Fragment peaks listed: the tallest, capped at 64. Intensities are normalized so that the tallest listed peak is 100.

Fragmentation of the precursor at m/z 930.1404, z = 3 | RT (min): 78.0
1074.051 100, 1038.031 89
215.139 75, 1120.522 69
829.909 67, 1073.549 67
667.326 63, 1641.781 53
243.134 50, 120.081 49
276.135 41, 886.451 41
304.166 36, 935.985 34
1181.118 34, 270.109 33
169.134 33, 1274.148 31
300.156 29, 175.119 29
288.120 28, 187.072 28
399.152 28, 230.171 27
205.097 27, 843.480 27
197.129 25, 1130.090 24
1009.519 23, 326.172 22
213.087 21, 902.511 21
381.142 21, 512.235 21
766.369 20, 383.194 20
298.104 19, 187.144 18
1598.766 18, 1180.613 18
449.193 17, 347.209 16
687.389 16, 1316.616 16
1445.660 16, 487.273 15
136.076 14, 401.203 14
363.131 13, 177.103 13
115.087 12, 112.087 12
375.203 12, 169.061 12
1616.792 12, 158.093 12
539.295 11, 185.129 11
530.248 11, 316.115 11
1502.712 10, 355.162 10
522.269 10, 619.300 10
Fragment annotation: y1 (175.119), y4 (449.193), y6 (619.300), y7 (766.369), y9 2+ (512.235), y10 (1120.522), y12 2+ (667.326), y15 2+ (829.909), y16 2+ (886.451), y17 2+ (935.985), y18 2+ (1009.519), y19 2+ (1038.031), y20 2+ (1073.549), y21 2+ (1130.090), y22 2+ (1180.613), b2 (243.134), b3 (300.156), b5 (530.248), y1-NH3 (158.093), y12-NH3 (1316.616), y13-NH3 (1445.660), y15-NH3 (1641.781), a2 (215.139), int EG-H2O (169.061), int PV-CO (169.134), int GF-CO (177.103), int LA (185.129), int EG (187.072), int PV (197.129), int GF (205.097), int GET-H2O (270.109), int AGF (276.135), int GET (288.120), int EGE-H2O (298.104), int GFV (304.166), int EGE (316.115), int PVE (326.172), int PQE (355.162), int AGFV (375.203), int PVEG (383.194), int GETL (401.203), int PVEGR (539.295), imm. R-NH3 (112.087), imm. F (120.081), y20 2+ M+1 (1074.051), y22 2+ M+1 (1181.118)
Likeliest peptide: IEGETLAGFVLPVEGRPQEFAVGC(+57.02)GR
Match confidence: high
Alternatives: none close
Mods: carbamidomethylation on C24; Chemical formula: C123H194N34O38S; Theoretical neutral mass: 2787.4014 Da; Precursor mass error: -0.7 ppm; Bonds covered: 17 of 25; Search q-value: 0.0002; Measured neutral mass: 2787.399 Da

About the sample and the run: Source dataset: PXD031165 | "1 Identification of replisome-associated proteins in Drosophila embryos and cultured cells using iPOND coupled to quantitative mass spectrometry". Organism(s): Drosophila melanogaster. Conditions of this sample: extract: iPOND streptavidin pull-down of EdU-labelled nascent chromatin; multiplexed conditions: EdU pulse and thymidine chase replicates. Digestion enzyme: trypsin. Precursors were fragmented using HCD.